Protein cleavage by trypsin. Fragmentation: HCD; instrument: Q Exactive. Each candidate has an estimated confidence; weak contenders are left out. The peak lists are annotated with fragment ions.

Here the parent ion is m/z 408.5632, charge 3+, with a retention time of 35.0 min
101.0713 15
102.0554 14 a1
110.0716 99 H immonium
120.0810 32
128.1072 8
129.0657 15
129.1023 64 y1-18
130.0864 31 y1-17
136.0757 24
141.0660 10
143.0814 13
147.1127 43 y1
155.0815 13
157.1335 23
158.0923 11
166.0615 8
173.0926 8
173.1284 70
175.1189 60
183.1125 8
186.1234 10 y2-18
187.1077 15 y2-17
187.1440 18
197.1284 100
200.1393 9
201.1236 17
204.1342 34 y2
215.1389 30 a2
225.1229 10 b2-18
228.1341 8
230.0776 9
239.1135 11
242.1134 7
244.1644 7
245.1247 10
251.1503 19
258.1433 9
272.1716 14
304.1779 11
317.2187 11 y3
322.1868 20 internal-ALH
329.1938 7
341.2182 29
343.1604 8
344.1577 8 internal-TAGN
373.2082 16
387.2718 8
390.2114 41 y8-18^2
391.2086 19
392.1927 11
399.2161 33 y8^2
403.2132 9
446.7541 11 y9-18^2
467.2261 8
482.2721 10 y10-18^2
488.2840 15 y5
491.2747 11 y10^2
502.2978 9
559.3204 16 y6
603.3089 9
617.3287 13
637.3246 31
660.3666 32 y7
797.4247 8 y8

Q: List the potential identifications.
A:
  ELALHTAGNIGK, very strong

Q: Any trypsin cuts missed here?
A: The peptide contains none.

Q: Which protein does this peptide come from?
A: Ribosome biogenesis protein NOP53 (CG1785, Q9W3C2), residues 180 to 191.

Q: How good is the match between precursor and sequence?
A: Calculated m/z: 408.5629; error: +0.6 ppm.